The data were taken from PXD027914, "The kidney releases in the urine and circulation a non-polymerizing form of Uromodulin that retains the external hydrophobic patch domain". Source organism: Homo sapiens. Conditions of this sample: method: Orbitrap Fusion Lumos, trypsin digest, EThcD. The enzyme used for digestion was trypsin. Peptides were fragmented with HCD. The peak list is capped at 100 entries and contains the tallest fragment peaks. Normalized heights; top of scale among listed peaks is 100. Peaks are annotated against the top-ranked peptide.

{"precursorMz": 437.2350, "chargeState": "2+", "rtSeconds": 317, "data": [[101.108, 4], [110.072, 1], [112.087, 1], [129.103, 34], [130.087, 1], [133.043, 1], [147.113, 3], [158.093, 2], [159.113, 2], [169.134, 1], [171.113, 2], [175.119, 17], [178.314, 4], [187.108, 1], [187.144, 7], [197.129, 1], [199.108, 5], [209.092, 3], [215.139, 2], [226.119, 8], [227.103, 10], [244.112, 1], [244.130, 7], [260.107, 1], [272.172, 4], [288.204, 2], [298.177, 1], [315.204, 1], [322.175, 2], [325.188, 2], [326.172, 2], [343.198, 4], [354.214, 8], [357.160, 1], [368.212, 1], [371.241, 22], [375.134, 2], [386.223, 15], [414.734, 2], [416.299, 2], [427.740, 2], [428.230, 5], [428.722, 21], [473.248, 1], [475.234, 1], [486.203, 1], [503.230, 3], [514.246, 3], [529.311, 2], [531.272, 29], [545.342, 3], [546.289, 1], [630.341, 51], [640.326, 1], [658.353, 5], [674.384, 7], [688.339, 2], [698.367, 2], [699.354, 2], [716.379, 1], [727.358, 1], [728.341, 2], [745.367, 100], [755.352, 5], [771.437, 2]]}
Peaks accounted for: {"175.12": "y(1)", "371.24": "y(3)", "531.27": "y(4)", "630.34": "y(5)", "745.37": "y(6)", "244.13": "b(2)", "343.20": "b(3)", "503.23": "b(4)", "699.35": "b(6)", "158.09": "y(1)-17", "354.21": "y(3)-17", "514.25": "y(4)-17", "727.36": "y(6)-18", "728.34": "y(6)-17", "226.12": "b(2)-18", "227.10": "b(2)-17", "325.19": "b(3)-18", "326.17": "b(3)-17", "486.20": "b(4)-17", "101.11": "a(1)", "315.20": "a(3)", "475.23": "a(4)", "428.23": "p-18^2", "428.72": "p-17^2", "169.13": "internal PV-28", "197.13": "internal PV", "260.11": "internal VC(+57.02)", "357.16": "internal VC(+57.02)P", "375.13": "internal DVC(+57.02)", "112.09": "immonium R-17", "133.04": "immonium C(cam)"}
Ranked matches:
1. KDVC(+57.02)PVR | 99%
Modified residues: carbamidomethylation on C4
Chemical formula: C36H64N12O11S
Calculated mass: 872.4538 Da
Precursor mass error: +1.9 ppm
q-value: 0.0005
Source protein: Fibroleukin (FGL2, Q14314)
Location: 36-42
Protein's organism: Homo sapiens
Order not shown by the fragments: P5-V6